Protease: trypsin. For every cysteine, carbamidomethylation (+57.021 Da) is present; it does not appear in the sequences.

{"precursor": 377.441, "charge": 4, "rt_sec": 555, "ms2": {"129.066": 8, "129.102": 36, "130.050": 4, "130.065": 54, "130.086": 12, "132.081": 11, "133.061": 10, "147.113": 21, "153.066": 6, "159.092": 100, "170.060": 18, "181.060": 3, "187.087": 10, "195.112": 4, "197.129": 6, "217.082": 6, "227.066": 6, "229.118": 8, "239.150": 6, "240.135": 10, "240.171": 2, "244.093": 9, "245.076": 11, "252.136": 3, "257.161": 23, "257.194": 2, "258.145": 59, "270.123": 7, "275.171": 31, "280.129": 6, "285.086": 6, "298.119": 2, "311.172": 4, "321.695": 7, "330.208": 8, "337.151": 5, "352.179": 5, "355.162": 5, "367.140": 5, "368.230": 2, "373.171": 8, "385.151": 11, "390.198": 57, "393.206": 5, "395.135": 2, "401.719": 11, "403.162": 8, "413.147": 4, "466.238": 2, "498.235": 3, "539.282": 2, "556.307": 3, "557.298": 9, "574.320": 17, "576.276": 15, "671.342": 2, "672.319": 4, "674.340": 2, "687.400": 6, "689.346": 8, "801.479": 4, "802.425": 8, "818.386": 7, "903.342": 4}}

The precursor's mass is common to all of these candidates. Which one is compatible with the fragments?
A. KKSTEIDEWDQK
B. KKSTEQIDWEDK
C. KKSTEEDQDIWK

(A)

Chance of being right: 0.99
Ions assigned: y1 at 147.113, y2 at 275.171, y3 at 390.198, y4 at 576.276, b2 at 257.194, b2^2 at 129.102, b5 at 574.320, b6 at 687.400, b7 at 802.425, b7^2 at 401.719, b8^2 at 466.238, y1-NH3 at 130.086, y2-H2O at 257.161, y2-NH3 at 258.145, y3-NH3 at 373.171, y3-NH3^2 at 187.087, y4-NH3^2 at 280.129, b2-NH3 at 240.171, b5-H2O at 556.307, b5-NH3 at 557.298, b7-NH3^2 at 393.206, int DE-CO at 217.082, int DE-H2O at 227.066, int ID at 229.118, int DQ at 244.093, int DE at 245.076, imm(W) at 159.092